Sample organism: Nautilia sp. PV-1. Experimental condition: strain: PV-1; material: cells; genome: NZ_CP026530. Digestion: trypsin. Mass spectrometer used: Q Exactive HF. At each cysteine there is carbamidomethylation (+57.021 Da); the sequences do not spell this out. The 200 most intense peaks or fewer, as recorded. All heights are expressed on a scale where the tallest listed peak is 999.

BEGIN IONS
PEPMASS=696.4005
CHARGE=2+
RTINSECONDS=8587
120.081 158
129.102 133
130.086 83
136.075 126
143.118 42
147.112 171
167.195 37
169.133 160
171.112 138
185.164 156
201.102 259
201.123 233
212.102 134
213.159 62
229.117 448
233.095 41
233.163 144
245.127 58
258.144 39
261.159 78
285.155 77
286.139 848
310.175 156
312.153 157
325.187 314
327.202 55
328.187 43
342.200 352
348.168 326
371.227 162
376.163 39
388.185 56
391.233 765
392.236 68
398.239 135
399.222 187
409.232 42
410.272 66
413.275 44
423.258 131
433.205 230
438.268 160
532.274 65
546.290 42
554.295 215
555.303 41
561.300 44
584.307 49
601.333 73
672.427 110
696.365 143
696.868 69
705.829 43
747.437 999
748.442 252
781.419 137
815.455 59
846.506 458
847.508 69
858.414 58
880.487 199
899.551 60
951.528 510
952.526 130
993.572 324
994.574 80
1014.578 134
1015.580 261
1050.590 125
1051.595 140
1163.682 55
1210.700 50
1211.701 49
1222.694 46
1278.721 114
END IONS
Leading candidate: IDLVAVNLYPFK (99%)
Theoretical neutral mass: 1390.7860 Da; Explained intensity: 39%; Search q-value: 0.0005; Source protein: Bifunctional purine biosynthesis protein PurH (purH, B9L973); Position in protein: 91-102; Neutral mass: 1390.786 Da; Residues whose order the peaks leave open: N7-L8, P10-F11
Explained peaks:
mz,ion
391.233,y3
951.528,y8
229.117,b2
342.200,b3
201.123,a2
554.295,y4
880.487,y7
399.222,int(DLVA)
147.112,y1
120.081,Imm-F
1051.595,y9 isotope
781.419,y6
398.239,int(AVNL)
129.102,y1-H2O
423.258,b4-H2O
952.526,y8 isotope
136.075,Imm-Y
1050.590,y9
1278.721,y11
130.086,y1-NH3
285.155,int(AVN)
392.236,y3 isotope
327.202,int(VNL)
1163.682,y10
328.187,int(DLV)
555.303,y4 isotope